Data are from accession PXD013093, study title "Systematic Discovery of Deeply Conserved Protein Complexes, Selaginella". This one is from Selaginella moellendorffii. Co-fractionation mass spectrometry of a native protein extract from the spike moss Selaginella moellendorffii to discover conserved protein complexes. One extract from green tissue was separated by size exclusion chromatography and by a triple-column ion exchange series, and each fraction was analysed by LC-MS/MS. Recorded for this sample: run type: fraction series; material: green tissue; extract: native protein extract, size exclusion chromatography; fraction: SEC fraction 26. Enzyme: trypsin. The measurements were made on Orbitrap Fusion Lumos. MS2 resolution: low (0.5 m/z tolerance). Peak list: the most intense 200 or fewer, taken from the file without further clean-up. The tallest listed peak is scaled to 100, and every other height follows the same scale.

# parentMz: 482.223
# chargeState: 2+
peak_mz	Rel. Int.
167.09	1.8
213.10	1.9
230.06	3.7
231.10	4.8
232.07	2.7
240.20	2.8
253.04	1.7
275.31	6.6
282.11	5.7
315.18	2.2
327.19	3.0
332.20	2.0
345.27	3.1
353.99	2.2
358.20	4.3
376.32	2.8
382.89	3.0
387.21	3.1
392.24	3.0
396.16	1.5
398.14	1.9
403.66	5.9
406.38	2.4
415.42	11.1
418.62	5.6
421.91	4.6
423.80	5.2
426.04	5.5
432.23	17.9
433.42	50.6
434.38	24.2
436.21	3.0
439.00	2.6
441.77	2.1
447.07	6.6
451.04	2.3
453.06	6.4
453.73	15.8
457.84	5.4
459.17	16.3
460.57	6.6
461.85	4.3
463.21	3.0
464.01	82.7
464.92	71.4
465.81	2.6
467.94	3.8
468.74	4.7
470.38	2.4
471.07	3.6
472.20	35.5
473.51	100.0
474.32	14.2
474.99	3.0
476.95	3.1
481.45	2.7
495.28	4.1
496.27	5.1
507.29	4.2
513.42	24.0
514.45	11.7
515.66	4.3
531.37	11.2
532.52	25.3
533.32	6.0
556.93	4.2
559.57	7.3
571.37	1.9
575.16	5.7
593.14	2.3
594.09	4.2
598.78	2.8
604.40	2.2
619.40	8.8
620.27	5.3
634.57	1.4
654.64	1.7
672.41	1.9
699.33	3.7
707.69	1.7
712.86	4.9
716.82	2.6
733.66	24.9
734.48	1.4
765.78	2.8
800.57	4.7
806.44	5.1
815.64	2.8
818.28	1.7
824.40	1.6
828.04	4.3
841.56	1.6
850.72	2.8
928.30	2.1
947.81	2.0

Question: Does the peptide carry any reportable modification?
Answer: Modifications to report: none.

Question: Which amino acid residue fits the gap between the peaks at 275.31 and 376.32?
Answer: A difference of 101.01 is observed; it matches threonine (T), residue mass 101.05.

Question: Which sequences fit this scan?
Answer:
1. DDNSVGTQK, 0.99

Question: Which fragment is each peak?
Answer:
275.31 → y2
327.19 → b3-H2O
345.27 → b3
376.32 → y3
432.23 → b4
433.42 → y4
473.51 → prec-H2O++
513.42 → b5-H2O
531.37 → b5
532.52 → y5
533.32 → y5 13C
571.37 → b6-NH3
619.40 → y6
672.41 → b7-NH3
733.66 → y7
734.48 → y7 13C

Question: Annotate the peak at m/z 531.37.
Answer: m/z 531.37 corresponds to b5, i.e. the first 5 residues (DDNSV), charge 1+.